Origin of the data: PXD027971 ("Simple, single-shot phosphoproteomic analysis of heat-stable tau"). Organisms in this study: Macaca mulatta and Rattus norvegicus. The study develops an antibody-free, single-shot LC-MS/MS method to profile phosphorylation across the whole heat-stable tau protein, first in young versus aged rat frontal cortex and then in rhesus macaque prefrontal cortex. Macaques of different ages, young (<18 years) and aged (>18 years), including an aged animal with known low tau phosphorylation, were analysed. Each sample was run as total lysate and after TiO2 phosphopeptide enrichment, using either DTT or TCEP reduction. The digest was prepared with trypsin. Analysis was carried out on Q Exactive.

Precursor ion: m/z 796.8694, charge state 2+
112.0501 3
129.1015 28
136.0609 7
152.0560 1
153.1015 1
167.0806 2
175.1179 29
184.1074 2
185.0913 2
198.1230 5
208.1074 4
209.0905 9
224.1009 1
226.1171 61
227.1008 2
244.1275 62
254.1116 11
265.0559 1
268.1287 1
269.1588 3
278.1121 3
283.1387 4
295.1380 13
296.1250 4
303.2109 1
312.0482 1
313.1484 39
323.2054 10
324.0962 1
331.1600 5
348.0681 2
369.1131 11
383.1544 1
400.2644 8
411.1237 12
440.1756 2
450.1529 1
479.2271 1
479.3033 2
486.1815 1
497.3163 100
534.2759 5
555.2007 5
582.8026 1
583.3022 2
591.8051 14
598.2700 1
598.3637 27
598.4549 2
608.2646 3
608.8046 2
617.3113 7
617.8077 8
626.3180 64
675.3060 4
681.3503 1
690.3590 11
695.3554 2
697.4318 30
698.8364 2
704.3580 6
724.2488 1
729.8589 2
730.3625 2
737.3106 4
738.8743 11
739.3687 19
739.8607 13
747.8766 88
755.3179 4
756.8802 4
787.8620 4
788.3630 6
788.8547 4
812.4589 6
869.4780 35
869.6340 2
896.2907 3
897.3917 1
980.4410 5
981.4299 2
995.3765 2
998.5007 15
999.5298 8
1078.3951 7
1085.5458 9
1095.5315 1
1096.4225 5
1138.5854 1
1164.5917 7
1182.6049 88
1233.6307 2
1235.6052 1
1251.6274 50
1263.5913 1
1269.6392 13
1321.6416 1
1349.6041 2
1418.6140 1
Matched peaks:
175.1179  y1 +R
303.2109  y2 +K
400.2644  y3 +P
497.3163  y4 +P
598.3637  y5 +T
697.4318  y6 +V
812.4589  y7 +D
869.4780  y8 +G
1085.5458  y10 +SE
1182.6049  y11 +P
591.8051  y11++
1349.6041  y12 +S[Phospho]
675.3060  y12++
244.1275  b2 +DK
411.1237  b3 +S[Phospho]
724.2488  b6 +PSE
896.2907  b8 +GD
995.3765  b9 +V
1096.4225  b10 +T
1418.6140  b13 +PPK
479.3033  y4-H2O
534.2759  y10-H2O++
1164.5917  y11-H2O
582.8026  y11-H2O++
1251.6274  y12-H3PO4
626.3180  y12-H3PO4++
690.3590  y13-H3PO4++
226.1171  b2-H2O
227.1008  b2-NH3
313.1484  b3-H3PO4
897.3917  b9-H3PO4
1078.3951  b10-H2O
747.8766  precursor-H3PO4++
787.8620  precursor-H2O++
167.0806  internal PS-H2O
185.0913  internal PS
265.0559  internal S[Phospho]P
323.2054  internal PPK
486.1815  internal PSEGD
788.3630  precursor-H2O++ isotope
Assignment: DKS[Phospho]PSEGDVTPPKR
Conf.: 99%
Chemical formula: C63H106N19O27P
Mass error: -0.0 ppm
Bond coverage: 11 of 13
Measured neutral mass: 1591.724 Da